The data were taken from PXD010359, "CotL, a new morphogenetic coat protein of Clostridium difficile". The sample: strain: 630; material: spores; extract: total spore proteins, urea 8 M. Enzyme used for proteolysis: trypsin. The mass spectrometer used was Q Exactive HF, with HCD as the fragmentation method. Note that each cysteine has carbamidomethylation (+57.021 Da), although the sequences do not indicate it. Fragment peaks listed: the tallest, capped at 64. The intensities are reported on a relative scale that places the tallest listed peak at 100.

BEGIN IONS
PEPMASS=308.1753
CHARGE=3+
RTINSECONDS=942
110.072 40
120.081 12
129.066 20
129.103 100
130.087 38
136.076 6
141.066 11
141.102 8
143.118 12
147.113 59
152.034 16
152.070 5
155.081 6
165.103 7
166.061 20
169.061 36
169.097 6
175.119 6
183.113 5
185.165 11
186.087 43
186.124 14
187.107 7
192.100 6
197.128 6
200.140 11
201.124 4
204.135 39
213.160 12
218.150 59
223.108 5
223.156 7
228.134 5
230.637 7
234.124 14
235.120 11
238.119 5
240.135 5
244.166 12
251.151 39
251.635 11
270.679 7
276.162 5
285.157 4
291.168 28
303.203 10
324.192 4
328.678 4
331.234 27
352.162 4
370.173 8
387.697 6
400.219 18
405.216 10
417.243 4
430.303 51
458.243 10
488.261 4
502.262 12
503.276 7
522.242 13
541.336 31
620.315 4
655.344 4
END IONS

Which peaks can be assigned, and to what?
147.113 y1, 204.135 y2, 303.203 y3, 417.243 y4, 405.216 y8^2, 251.151 b2, 620.315 b6, 129.103 y1-18, 130.087 y1-17, 186.124 y2-18, 187.107 y2-17, 400.219 y4-17, 655.344 y7-17, 488.261 b5-18, 223.156 a2, 370.173 int(PGTN), 110.072 Imm-H

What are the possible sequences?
{"IHPGTNVGK": "99%"}

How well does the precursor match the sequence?
Error +0.9 ppm vs. calculated m/z 308.1750.

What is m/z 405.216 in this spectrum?
You are looking at y8^2 at m/z 405.216, which corresponds to the last 8 residues (HPGTNVGK), charge 2+.

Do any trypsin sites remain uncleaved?
No missed cleavages.